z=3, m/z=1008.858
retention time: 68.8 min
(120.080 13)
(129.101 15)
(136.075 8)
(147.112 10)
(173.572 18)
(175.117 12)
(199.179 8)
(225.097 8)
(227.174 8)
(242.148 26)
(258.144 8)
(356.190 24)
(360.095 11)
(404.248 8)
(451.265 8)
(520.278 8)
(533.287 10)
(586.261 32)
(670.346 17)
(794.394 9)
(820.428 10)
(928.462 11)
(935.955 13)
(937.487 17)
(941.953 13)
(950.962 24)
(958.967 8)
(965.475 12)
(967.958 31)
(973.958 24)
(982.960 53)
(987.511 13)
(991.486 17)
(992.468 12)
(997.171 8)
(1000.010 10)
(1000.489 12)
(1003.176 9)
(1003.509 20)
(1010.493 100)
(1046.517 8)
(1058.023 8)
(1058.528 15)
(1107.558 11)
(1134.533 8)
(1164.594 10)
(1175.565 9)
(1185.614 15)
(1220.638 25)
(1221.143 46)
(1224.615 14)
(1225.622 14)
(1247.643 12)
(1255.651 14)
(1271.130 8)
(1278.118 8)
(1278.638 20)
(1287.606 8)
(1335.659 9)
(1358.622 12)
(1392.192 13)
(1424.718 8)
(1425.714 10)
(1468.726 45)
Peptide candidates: none found
Measured neutral mass: 3023.552 Da

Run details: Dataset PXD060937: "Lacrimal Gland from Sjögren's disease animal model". Sample source (organism): Mus musculus. Experimental condition: material: lacrimal gland; strain: BALB/c; health: healthy control; time: 38 weeks of age; extract: urea lysate, S-Trap tryptic digest. Cleavage enzyme: trypsin. Fragmentation was carried out by HCD, with Orbitrap Fusion ETD as the instrument.